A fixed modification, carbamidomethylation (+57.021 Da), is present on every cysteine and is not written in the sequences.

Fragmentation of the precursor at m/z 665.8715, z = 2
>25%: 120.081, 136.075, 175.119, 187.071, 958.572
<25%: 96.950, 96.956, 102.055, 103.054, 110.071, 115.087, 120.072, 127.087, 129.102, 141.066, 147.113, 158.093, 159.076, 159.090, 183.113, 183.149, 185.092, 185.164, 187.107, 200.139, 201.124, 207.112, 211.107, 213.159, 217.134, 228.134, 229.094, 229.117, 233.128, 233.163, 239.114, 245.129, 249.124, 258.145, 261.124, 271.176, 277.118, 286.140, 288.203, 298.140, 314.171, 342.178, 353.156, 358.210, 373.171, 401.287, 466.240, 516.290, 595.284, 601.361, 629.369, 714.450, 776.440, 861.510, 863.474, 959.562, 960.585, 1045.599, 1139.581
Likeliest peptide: GEVSPFLAELLR (99%)
Modifications: none; Calculated monoisotopic mass: 1329.7293 Da; Intensity explained: 58%; Cleavages seen: 9 of 11; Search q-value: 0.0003; Measured neutral mass: 1329.728 Da; Order not shown by the fragments: G1-E2, A8-E9
Fragment matches:
175.119 y1
288.203 y2
401.287 y3
601.361 y5
714.450 y6
861.510 y7
958.572 y8
1045.599 y9
187.071 b2
286.140 b3
373.171 b4
158.093 y1-NH3
271.176 y2-NH3
159.076 a2
258.145 a3
185.092 int SP
187.107 int VS
201.124 int EV-CO
211.107 int EV-H2O
217.134 int PF-CO
229.117 int EV
245.129 int PF
314.171 int LAE
358.210 int PFL
102.055 Imm-E
120.081 Imm-F
Likely co-fragmented peptide: THNLEPYFESFINNLR [z=3] - b2 239.114, b3 353.156, b4 466.240, y4 516.290, b5 595.284, y5 629.369, y6 776.440, y7 863.474, y9 1139.581

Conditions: Proteins were cut into peptides with trypsin. Fragmentation: HCD.